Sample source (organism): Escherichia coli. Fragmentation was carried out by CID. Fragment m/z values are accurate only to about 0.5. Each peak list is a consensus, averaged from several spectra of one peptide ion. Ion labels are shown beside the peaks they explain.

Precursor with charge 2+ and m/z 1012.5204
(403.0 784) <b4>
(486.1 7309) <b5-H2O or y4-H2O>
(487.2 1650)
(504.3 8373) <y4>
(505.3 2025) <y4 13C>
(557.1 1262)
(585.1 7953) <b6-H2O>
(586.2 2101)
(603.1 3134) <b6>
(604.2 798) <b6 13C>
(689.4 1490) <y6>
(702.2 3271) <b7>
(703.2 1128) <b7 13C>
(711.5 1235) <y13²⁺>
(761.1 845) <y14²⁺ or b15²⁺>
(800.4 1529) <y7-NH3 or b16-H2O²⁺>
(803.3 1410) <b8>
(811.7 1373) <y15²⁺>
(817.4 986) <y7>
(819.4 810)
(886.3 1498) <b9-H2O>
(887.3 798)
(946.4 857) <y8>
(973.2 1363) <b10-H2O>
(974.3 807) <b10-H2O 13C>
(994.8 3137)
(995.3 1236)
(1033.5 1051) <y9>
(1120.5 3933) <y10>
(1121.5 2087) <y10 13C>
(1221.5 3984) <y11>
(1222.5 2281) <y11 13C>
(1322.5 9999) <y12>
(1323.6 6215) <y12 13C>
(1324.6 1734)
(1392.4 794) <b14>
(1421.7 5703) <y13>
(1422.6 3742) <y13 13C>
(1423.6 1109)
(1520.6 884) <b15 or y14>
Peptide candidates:
#1 Q(-17.03)AGYTVVTTSSEQGKPLFK (prob. 99%)
Mods: cyclisation to pyroglutamate on Q1
Elemental formula: C91H142N22O30
Calculated monoisotopic mass: 2023.0262 Da
Matched intensity: 87%
Protein: Uncharacterized tRNA/rRNA methyltransferase YfiF (yfiF, P0AGJ5)